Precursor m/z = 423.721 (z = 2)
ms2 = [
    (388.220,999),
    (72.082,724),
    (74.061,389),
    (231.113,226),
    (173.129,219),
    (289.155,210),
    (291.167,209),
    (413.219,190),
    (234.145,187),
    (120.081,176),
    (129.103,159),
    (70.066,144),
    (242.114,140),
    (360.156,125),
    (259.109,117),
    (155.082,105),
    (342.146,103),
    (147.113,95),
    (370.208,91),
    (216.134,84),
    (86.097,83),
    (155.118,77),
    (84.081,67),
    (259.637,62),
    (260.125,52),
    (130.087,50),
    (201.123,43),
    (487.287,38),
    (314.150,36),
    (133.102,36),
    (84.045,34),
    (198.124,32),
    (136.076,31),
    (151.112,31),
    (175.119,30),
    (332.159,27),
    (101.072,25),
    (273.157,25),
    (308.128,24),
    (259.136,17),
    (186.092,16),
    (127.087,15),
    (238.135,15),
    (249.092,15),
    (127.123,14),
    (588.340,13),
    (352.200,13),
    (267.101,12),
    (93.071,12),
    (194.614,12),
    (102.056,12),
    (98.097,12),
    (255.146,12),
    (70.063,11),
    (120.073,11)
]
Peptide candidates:
#1 [Dehydrated]-EFTVPGSK, almost certain, 99%
Formula: C39H59N9O12; Monoisotopic mass: 845.4283 Da; Share of listed intensity explained: 81%; Bond coverage: 6 of 7; Protein: Fibronectin (FN1, P02751); Residues: 1584-1591; Taxon: Homo sapiens; Observed mass: 845.427 Da; Stretches of unproven order: E1-F2
Explained peaks:
70.07,imm(P)
72.08,imm(V)
74.06,imm(T)
84.05,a1
84.08,imm(K-NH3)
102.06,imm(E)
120.08,imm(F)
127.09,int PG-CO
129.10,y1-H2O
130.09,y1-NH3
147.11,y1
155.08,int PG
173.13,int TV-CO
194.61,y4++
201.12,int TV
216.13,y2-H2O
231.11,a2
234.15,y2
242.11,int PGS
259.11,b2
273.16,y3-H2O
291.17,y3
332.16,a3
342.15,b3-H2O
360.16,b3
370.21,y4-H2O
388.22,y4
487.29,y5
588.34,y6

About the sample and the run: The sample was prepared from Homo sapiens. MS used: Q Exactive.